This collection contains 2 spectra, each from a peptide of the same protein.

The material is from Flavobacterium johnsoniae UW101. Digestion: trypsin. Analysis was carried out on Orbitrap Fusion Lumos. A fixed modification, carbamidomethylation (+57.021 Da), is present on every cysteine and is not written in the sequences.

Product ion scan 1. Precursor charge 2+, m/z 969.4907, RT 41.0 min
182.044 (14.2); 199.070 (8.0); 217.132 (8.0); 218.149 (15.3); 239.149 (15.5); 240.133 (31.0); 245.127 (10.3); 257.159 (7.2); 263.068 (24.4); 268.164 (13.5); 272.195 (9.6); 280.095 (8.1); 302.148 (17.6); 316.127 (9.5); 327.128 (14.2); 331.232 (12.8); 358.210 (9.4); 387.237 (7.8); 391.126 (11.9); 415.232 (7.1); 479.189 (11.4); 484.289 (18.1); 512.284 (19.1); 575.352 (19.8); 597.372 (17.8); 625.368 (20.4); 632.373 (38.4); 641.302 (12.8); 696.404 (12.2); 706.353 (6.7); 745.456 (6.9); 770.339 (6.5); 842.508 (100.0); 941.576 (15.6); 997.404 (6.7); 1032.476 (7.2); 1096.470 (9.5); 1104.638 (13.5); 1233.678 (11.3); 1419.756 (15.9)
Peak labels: y2 +AK 218.149 | y3 +L 331.232 | y5 +PF 575.352 | y6 +G 632.373 | y7 +L 745.456 | y8 +P 842.508 | y9 +V 941.576 | y10 +Y 1104.638 | y11 +E 1233.678 | y12 +W 1419.756 | b2 +DM(+15.99) 263.068 | b3 +Q 391.126 | b7 997.404 | b8 +V 1096.470 | b2-CH4SO 199.070 | b3-CH4SO 327.128 | b5-CH4SO 641.302 | b6-CH4SO 770.339 | b8-CH4SO 1032.476 | internal-PF-CO 217.132 | internal-PF 245.127 | internal-QK 257.159 | internal-PLG 268.164 | internal-GPF 302.148 | internal-WE 316.127 | internal-PFL 358.210 | internal-LGPF 415.232 | internal-WEY 479.189 | internal-PLGPF 512.284 | internal-PLGPFL 625.368
Rank 1: DM(+15.99)QKWEYVPLGPFLAK (confident)

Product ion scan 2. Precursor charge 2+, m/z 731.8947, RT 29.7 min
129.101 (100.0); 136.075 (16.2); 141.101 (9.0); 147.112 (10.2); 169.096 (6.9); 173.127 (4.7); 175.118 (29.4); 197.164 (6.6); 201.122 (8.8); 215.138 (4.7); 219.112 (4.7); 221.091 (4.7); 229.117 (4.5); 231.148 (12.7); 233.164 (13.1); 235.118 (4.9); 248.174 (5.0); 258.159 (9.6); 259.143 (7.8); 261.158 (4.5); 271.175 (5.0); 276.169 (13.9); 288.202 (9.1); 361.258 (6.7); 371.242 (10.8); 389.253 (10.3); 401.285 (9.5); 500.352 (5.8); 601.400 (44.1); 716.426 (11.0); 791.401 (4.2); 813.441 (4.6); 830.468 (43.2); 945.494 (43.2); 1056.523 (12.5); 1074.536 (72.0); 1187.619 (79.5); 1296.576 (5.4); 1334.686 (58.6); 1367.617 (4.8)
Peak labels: y1 +R 175.118 | y2 +I 288.202 | y3 +I 401.285 | y4 +V 500.352 | y5 +T 601.400 | y6 +D 716.426 | y7 +N 830.468 | y8 +D 945.494 | y9 +E 1074.536 | y10 +I 1187.619 | y11 +F 1334.686 | b2 +KF 276.169 | b3 +I 389.253 | y2-NH3 271.175 | y7-NH3 813.441 | y9-H2O 1056.523 | b2-H2O 258.159 | b2-NH3 259.143 | b3-H2O 371.242 | a2 248.174 | a3 361.258 | internal-TV-CO 173.127 | internal-TV 201.122 | internal-FI-CO 233.164 | internal-FI 261.158
Rank 1: KFIEDNDTVIIR (confident)

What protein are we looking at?
fumarylacetoacetase (Fjoh_3411, A5FED7).

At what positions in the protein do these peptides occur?
DMQKWEYVPLGPFLAK (247-262), KFIEDNDTVIIR (390-401).

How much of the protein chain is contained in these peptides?
The sequence coverage is 28 of 427 residues, equal to 7%.